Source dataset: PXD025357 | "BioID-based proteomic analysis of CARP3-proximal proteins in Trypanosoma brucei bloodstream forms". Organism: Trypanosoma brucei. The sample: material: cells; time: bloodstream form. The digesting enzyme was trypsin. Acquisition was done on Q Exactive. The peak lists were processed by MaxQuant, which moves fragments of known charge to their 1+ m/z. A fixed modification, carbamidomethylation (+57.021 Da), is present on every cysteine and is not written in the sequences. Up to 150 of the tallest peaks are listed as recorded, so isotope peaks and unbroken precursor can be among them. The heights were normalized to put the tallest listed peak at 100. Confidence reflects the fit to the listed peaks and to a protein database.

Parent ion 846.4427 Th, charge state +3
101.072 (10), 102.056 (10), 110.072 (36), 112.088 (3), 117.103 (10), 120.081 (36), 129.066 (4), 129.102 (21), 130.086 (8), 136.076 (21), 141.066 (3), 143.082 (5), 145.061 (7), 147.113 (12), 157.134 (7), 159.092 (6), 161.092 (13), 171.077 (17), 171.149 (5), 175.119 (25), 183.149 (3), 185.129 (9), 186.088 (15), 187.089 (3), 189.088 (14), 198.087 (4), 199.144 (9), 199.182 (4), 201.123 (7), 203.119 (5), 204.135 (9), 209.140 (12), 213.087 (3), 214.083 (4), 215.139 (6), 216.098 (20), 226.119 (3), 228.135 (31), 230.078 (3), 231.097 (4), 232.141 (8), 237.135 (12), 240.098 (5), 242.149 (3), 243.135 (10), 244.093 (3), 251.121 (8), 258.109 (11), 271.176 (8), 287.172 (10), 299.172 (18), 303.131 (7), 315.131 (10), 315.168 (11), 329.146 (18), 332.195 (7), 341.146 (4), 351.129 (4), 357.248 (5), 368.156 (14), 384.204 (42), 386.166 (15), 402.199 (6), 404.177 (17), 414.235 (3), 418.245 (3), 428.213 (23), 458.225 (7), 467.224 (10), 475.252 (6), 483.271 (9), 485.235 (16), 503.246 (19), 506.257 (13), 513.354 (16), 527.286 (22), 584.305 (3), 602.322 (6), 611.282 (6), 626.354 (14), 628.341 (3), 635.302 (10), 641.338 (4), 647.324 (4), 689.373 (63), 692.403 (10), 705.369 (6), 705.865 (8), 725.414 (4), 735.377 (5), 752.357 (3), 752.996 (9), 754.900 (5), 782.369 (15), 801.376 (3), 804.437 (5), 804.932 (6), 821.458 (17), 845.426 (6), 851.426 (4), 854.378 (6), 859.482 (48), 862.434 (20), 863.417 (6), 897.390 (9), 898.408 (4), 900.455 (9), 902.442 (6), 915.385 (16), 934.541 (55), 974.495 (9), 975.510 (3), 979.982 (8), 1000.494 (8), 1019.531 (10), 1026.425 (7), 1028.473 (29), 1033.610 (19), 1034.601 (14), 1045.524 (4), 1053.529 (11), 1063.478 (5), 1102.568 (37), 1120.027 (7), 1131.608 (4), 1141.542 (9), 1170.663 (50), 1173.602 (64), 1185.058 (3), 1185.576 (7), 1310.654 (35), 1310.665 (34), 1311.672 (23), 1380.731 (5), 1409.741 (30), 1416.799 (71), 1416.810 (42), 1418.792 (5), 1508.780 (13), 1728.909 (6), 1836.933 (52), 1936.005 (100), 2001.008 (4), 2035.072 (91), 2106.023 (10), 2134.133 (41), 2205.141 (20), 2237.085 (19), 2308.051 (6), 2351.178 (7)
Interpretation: TSSGAVVVNDVVVHAGADGLPFGGVGR [0.99]
Formula: C110H177N33O36; Calculated mass: 2536.3034 Da; Precursor error: +1.1 ppm; Explained intensity: 50%; From protein: Aldehyde dehydrogenase (Tb06.5F5.780, Q583M9); Protein positions: 409-435; Neutral mass: 2536.306 Da; Order not fixed by the main ion series: T1-S2, G4-A5, N9-D10, G16-A17, G19-L20, P21-V25
Explained peaks: 101.072: int GA-CO, 110.072: imm(H), 112.088: imm(R-NH3), 120.081: imm(F), 129.066: int GA, 145.061: int SG, 161.092: a2, 171.077: b2-H2O, 171.149: int VV-CO, 175.119: y1, 189.088: b2, 198.087: int SGA-H2O, 199.144: int VV, 209.140: int VH-CO, 216.098: int SGA, 228.135: int GAV, 230.078: int ND, 232.141: y2, 237.135: int VH, 244.093: int GAD, 258.109: b3-H2O, 303.131: int SSGA, 315.131: b4-H2O, 315.168: int SGAV, 329.146: int VND, 386.166: b5-H2O, 404.177: b5, 428.213: int VVND, 475.252: a6, 485.235: b6-H2O, 503.246: b6, 584.305: b7-H2O, 602.322: b7, 647.324: y14-NH3^2+, 689.373: y7, 705.369: y15^2+, 705.865: y15^2+ M+1, 754.900: y16^2+, 804.437: y17^2+, 804.932: y17^2+ M+1, 859.482: y9, 974.495: y10, 1102.568: y12, 1131.608: y24^2+, 1173.602: y13, 1310.665: y14, 1311.672: y14 M+1, 1409.741: y15, 1508.780: y16, 1836.933: y19, 1936.005: y20, 2035.072: y21, 2134.133: y22